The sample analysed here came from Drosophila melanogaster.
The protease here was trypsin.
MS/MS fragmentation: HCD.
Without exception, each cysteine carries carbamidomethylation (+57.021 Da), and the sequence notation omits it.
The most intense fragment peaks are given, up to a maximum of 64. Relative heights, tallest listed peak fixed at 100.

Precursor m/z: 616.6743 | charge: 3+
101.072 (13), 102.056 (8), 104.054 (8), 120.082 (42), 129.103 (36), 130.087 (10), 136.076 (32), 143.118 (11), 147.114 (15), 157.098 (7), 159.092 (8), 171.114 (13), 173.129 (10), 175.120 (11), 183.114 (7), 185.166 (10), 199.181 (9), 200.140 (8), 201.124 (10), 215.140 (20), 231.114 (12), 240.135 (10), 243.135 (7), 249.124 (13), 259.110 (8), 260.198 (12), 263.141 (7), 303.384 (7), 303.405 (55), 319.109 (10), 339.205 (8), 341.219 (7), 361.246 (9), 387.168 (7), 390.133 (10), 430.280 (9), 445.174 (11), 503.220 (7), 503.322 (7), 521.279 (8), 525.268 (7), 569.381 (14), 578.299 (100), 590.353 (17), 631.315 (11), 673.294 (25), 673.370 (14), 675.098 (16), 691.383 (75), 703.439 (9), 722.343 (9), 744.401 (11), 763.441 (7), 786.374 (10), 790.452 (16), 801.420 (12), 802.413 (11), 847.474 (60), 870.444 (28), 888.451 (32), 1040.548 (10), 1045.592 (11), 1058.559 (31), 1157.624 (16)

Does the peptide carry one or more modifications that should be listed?
Nope.

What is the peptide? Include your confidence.
KIMEEIGSLGVLGCTIK - near certain, 99%

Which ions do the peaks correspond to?
- 578.30: y5+
- 691.38: y6+
- 847.47: y8+
- 129.10: y1-H2O+
- 888.45: b8+
- 1058.56: b10+
- 870.44: b8-H2O+
- 215.14: int. TI
- 1157.62: b11+
- 790.45: y7+
- 147.11: y1+
- 673.37: y6-H2O+
- 171.11: int. IG
- 260.20: y2+
- 801.42: b7+
- 631.32: b5+
- 143.12: int. IG-CO
- 744.40: b6+
- 390.13: int. MEE
- 1040.55: b10-H2O+
- 130.09: y1-NH3+
- 319.11: int. GCT
- 201.12: int. SL
- 173.13: int. SL-CO
- 361.25: y3+
- 521.28: y4+
- 104.05: imm(M)
- 102.06: imm(E)
- 243.14: int. EI
- 157.10: int. GV
- 183.11: int. SL-H2O
- 503.22: int. IMEE

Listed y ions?
y1, y2, y3, y4, y5, y6, y7 and y8.

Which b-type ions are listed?
b5, b6, b7, b8, b10 and b11.

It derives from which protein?
glutaryl-CoA dehydrogenase (ETF) (152078_at, Q9VMC6), residues 76 to 92.

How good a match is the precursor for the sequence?
Theoretical m/z = 616.6705, thus error = +6.2 ppm.